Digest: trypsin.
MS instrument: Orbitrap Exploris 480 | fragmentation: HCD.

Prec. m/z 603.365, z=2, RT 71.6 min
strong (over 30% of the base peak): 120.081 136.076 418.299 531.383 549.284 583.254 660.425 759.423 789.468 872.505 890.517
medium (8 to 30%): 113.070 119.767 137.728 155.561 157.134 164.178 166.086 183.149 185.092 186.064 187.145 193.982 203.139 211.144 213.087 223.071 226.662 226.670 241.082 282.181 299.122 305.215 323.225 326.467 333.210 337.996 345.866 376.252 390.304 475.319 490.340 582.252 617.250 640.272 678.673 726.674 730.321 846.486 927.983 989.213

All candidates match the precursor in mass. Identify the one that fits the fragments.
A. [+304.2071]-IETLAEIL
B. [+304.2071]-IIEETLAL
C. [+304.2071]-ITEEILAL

Selected: B, [+304.2071]-IIEETLAL.

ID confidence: 99%
Marked peaks:
* 203.139 = y2
* 418.299 = b1
* 531.383 = b2
* 660.425 = b3
* 789.468 = b4
* 890.517 = b5
* 872.505 = b5-18
* 390.304 = a1
* 305.215 = whole tag